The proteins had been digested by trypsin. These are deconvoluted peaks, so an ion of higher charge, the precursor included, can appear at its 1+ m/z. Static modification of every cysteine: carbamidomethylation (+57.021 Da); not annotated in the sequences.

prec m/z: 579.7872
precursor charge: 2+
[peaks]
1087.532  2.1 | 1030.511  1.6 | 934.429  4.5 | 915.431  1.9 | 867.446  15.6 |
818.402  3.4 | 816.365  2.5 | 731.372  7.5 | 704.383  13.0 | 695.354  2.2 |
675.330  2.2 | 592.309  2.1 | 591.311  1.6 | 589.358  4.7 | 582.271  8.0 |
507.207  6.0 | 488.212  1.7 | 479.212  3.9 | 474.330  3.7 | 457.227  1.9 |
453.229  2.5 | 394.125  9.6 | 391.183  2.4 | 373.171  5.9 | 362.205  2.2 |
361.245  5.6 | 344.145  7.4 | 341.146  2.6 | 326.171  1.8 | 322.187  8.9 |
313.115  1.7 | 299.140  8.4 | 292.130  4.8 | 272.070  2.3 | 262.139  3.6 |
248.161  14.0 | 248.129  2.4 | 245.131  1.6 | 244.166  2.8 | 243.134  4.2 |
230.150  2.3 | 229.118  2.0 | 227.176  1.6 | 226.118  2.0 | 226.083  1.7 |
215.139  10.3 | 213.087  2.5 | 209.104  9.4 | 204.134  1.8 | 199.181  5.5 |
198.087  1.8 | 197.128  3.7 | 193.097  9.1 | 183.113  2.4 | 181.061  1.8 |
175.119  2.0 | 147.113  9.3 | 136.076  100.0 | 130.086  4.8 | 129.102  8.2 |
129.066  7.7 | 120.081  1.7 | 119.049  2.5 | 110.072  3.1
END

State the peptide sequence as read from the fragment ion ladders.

The precursor's neutral mass is 1157.560 Da, given m/z 579.7872 and charge 2+.

In the y series, reading runs from the C-terminus and begins at water plus a proton (19.018):
y1 147.113: +128.095 = K
y2 248.161: +101.048 = T
y3 361.245: +113.084 = L/I
y4 474.330: +113.085 = L/I
y5 589.358: +115.028 = D
y6 704.383: +115.025 = D
y7 867.446: +163.063 = Y
y8 1030.511: +163.065 = Y
y9 1087.532: +57.021 = G
Going from the last y ion to the whole peptide (MH+): 71.04 = A

b ladder from the N-terminus, baseline proton = 1.007:
b(n) 129.066: +128.059 = a gap that fits Q, or A + G (order open)
b(n) 292.130: +163.064 = Y

The match is the peptide AGYYDDLITK. Its calculated mass is 1157.560 Da. These steps cannot tell L from I.

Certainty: firm
Matched peaks:
- b2, 129.066
- y1-H2O, 129.102
- y1-NH3, 130.086
- Y immonium, 136.076
- y1, 147.113
- internal IT-H2O, 197.128
- internal LI-CO, 199.181
- internal IT, 215.139
- internal LI, 227.176
- internal DL, 229.118
- y2-H2O, 230.150
- y2, 248.161
- b3, 292.130
- internal DDL, 344.145
- y3, 361.245
- internal YDD, 394.125
- internal DDLI, 457.227
- y4, 474.330
- internal YDDL, 507.207
- y5, 589.358
- y6, 704.383
- y7, 867.446
- y8, 1030.511
- y9, 1087.532